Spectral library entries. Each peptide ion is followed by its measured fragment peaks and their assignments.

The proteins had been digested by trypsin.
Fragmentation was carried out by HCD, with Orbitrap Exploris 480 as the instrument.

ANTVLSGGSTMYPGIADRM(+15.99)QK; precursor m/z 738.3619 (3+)
155.12 8
169.06 18 b2-NH3
173.09 9
173.13 32 internal TV-CO
183.11 9 internal TV-H2O
185.16 6
186.09 64 b2
198.09 11 internal NT-H2O
201.12 26 internal TV
216.10 11 internal NT
226.91 12
241.13 11
243.11 8
249.09 7
252.10 12
259.14 6 a3
269.12 100 b3-H2O
270.11 7 b3-NH3
287.14 69 b3
297.16 14 internal NTV-H2O
315.17 8 internal NTV
323.17 13
340.20 17
341.18 12
350.18 9
358.21 9 a4
368.19 37 b4-H2O
386.20 14 b4
484.27 6 y9-CH4SO++
501.18 6
514.31 11 y4-CH4SO
516.27 12 y9++
519.19 8
578.31 16 y4
589.80 7
682.35 6 b8-H2O
693.33 10 y5
700.37 15 y6-CH4SO
753.87 7 y14-CH4SO++
764.37 24 y6
782.38 19 y15-CH4SO++
785.87 7 y14++
793.90 10
814.38 18 y15++
816.89 7
825.90 39 y16-CH4SO++
839.44 6
850.45 9
857.90 33 y16++
870.49 11
878.91 8
882.44 35 y17-CH4SO++
903.44 7
914.44 25 y17++
934.48 13 y8
950.51 8
967.53 81 y9-CH4SO
1013.52 10 y9-H2O
1014.51 13
1031.53 99 y9
1111.58 9
1114.60 23
1178.60 24
1261.63 9 y11-CH4SO
Chance of being right: 99%